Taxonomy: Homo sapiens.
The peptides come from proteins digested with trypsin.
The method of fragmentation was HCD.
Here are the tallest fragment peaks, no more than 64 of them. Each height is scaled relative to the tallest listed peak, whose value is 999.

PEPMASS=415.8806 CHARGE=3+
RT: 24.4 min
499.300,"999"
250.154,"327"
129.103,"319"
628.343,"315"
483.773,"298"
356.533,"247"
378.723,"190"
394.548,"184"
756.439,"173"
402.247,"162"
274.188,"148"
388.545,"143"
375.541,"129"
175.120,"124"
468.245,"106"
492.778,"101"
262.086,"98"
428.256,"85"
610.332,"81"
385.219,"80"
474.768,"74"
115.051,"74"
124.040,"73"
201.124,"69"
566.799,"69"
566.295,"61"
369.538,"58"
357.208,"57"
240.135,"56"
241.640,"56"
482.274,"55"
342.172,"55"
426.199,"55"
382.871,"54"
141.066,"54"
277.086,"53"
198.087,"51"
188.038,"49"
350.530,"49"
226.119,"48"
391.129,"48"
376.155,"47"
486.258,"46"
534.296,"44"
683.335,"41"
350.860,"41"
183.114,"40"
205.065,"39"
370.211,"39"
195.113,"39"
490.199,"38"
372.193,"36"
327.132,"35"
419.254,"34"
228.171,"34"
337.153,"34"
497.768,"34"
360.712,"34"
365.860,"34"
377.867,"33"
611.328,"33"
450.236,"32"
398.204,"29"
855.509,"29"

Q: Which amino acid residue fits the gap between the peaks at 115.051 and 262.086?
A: It works out to 147.035, which fits methionine (M) with oxidation (residue mass 147.035).

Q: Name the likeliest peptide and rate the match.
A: GGM(ox)EVKEPQVR, secure

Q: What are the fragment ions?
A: {"b2": 115.051, "y1": 175.120, "b3-CH4SO": 198.087, "int(GM(ox))": 205.065, "int(PQ)": 226.119, "int(VK)": 228.171, "y4-NH3++": 241.640, "y4++": 250.154, "b3": 262.086, "y2": 274.188, "int(M(ox)E)": 277.086, "b4-CH4SO": 327.132, "y6-NH3++": 370.211, "int(M(ox)EV)": 376.155, "y9+++": 377.867, "y6++": 378.723, "y3-NH3": 385.219, "b4": 391.129, "precursor-CH4SO+++": 394.548, "y3": 402.247, "y7-H2O++": 419.254, "b5-CH4SO": 426.199, "y7++": 428.256, "y4-NH3": 482.274, "y8-H2O++": 483.773, "int(EVKE)": 486.258, "b5": 490.199, "y8++": 492.778, "y4": 499.300, "y9-CH4SO++": 534.296, "y9++": 566.295, "y9++ isotope": 566.799, "y5-H2O": 610.332, "y5": 628.343, "b7-CH4SO": 683.335, "y6": 756.439, "y7": 855.509}